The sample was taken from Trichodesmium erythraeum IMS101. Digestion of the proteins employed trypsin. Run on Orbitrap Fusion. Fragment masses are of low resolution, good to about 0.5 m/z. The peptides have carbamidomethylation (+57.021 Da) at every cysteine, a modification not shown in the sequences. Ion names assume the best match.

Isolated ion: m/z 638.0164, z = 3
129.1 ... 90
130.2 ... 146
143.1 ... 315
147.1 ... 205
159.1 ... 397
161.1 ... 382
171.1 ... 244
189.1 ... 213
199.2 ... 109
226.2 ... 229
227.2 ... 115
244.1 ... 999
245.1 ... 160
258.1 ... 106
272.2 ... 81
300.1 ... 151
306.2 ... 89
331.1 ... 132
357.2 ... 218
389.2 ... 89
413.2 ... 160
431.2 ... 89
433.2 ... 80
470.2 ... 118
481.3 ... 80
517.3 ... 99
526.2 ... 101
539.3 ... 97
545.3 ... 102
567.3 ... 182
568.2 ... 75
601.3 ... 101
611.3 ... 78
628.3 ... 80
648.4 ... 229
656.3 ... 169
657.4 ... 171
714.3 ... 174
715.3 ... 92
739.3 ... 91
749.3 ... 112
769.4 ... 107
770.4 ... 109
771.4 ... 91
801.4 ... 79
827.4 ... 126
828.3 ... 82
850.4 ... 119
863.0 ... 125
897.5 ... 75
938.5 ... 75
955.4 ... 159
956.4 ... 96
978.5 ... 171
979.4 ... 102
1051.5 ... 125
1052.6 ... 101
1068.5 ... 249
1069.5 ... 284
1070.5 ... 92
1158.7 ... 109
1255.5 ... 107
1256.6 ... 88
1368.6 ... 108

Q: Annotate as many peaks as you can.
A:
y1-H2O: 129.1
y1: 147.1
immonium W: 159.1
a2: 161.1
b2-H2O: 171.1
b2: 189.1
y2-H2O: 226.2
y2: 244.1
b3-H2O: 258.1
y3: 357.2
y4: 470.2
b6-NH3: 601.3
y10^2+: 648.4
y5: 656.3
y6: 769.4
y14^2+: 863.0
y7: 897.5

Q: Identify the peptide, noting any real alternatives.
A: STSENVHFLQIWLLPK - very high, 99%

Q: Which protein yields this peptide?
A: Pirin-like (Tery_0103, Q11A70), residues 115 to 130.

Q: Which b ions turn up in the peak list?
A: b2.

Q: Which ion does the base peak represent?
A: That's y2 at m/z 244.1, in other words the last 2 residues (PK), charge 1+.

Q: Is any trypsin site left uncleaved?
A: None present.